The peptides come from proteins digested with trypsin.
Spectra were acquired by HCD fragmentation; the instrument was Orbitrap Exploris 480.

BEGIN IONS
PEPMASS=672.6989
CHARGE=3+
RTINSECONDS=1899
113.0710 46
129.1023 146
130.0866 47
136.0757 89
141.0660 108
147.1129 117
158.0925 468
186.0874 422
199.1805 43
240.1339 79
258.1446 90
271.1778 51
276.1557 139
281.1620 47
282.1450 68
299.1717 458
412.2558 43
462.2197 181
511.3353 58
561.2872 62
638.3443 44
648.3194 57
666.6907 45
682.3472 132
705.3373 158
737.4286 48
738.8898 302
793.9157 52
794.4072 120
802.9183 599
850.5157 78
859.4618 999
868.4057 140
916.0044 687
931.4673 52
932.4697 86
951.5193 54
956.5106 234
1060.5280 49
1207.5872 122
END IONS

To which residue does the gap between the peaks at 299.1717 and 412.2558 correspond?
The observed gap, 113.0841, agrees with the residue mass of leucine or isoleucine (L/I), 113.0841.

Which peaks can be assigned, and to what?
859.4618 is y15^2+, 916.0044 is y16^2+, 802.9183 is y14^2+, 158.0925 is a2, 299.1717 is b3, 186.0874 is b2, 738.8898 is y13^2+, 462.2197 is y4, 705.3373 is y7, 129.1023 is y1-H2O, 868.4057 is y8, 276.1557 is y2, 682.3472 is y12^2+, 1207.5872 is y11, 794.4072 is y14-NH3^2+, 147.1129 is y1, 258.1446 is y2-H2O, 136.0757 is imm Y, 282.1450 is b3-NH3, 561.2872 is y5, 511.3353 is int(LQLR), 648.3194 is y6, 951.5193 is y17^2+, 793.9157 is y14-H2O^2+, 271.1778 is a3, 281.1620 is b3-H2O, 130.0866 is y1-NH3, 666.6907 is parent-H2O^3+, 412.2558 is b4

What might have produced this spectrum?
NALLQLRPEIYGSVGEEK
Certainty: 99%
Also possible: none

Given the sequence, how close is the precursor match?
The computed m/z is 672.6969; the error is therefore +3.0 ppm.

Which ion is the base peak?
It is y15^2+ at m/z 859.4618: the last 15 residues (LQLRPEIYGSVGEEK), charge 2+.

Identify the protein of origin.
Uncharacterized protein (Celly_1348, F0RHD4, Cellulophaga lytica), residues 45 to 62.

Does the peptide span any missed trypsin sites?
No missed cleavages.